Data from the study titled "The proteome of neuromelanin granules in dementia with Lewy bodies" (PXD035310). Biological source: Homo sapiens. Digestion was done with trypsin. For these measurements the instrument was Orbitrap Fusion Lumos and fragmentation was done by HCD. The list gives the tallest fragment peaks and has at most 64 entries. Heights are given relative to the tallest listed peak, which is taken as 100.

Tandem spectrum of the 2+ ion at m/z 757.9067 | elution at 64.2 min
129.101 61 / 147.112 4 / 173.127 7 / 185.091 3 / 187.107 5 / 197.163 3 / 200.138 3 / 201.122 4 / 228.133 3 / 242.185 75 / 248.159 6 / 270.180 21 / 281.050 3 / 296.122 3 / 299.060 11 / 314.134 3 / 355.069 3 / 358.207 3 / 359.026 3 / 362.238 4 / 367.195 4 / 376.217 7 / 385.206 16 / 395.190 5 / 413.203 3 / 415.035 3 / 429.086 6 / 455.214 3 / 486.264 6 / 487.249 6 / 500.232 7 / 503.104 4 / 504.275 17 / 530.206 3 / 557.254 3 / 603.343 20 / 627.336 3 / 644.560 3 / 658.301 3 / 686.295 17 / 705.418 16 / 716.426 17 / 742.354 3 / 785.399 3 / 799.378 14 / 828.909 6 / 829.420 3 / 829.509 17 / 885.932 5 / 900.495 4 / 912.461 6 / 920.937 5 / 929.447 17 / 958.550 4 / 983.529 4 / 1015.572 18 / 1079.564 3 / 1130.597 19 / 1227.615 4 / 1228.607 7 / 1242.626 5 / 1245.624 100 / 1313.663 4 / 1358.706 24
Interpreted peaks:
147.112 → y1 +K
248.159 → y2 +T
376.217 → y3 +Q
504.275 → y4 +Q
603.343 → y5 +V
716.426 → y6 +L
829.509 → y7 +L
958.550 → y8 +E
1015.572 → y9 +G
1130.597 → y10 +D
1245.624 → y11 +D
1358.706 → y12 +L
270.180 → b2 +[Carbamidomethyl]-VL
385.206 → b3 +D
500.232 → b4 +D
557.254 → b5 +G
686.295 → b6 +E
799.378 → b7 +L
912.461 → b8 +L
358.207 → y3-H2O
486.264 → y4-H2O
487.249 → y4-NH3
1227.615 → y11-H2O
1228.607 → y11-NH3
367.195 → b3-H2O
129.101 → a1
242.185 → a2
658.301 → a6
200.138 → internal VQ-CO
228.133 → internal VQ
Interpretation: [Carbamidomethyl]-VLDDGELLVQQTK 80%